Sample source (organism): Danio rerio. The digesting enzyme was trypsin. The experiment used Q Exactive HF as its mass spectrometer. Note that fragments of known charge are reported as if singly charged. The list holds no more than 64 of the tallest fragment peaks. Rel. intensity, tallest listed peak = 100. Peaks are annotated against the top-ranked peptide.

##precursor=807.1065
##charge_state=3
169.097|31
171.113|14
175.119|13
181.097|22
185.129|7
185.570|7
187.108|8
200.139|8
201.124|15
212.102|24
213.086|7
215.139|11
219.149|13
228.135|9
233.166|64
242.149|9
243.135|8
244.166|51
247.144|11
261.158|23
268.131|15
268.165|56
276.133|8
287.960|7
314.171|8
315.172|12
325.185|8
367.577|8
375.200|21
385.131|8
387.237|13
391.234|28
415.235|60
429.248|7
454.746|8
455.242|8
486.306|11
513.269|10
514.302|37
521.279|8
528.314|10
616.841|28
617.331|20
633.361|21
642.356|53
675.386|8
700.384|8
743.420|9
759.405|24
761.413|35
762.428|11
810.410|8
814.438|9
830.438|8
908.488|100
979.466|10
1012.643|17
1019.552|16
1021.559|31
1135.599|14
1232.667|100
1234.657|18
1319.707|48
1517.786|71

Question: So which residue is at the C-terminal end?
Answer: Lysine [K].

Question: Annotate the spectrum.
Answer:
169.097 → int PA
171.113 → int AV
200.139 → int VQ-28
212.102 → int PN
215.139 → int IE-28
219.149 → int VF-28
228.135 → int VQ
233.166 → a(2)
242.149 → int QI
243.135 → int IE
244.166 → y(2)
247.144 → int VF
261.158 → b(2)
268.165 → int PAV
276.133 → int FQ
325.185 → int VQP
375.200 → int FVQ
391.234 → y(3)
415.235 → int FPAV
429.248 → b(4)
454.746 → y(7)(2+)
514.302 → int PAVFV
528.314 → b(5)
616.841 → y(10)(2+)
633.361 → y(5)
642.356 → int PAVFVQ
675.386 → b(6)
743.420 → y(6)-18
759.405 → y(13)(2+)
761.413 → y(6)
814.438 → y(14)-18(2+)
908.488 → y(7)
1021.559 → y(8)
1135.599 → y(9)
1232.667 → y(10)
1319.707 → y(11)
1517.786 → y(13)

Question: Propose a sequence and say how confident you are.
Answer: LFPAVFVQPTSPNLFQIEFPK
Confidence: 99%

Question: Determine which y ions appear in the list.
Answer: y2, y3, y5, y6, y7, y8, y9, y10, y11 and y13.

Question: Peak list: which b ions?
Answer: b2, b4, b5 and b6.

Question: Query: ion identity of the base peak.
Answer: That's y(7) at m/z 908.488, in other words the last 7 residues (FQIEFPK), charge 1+.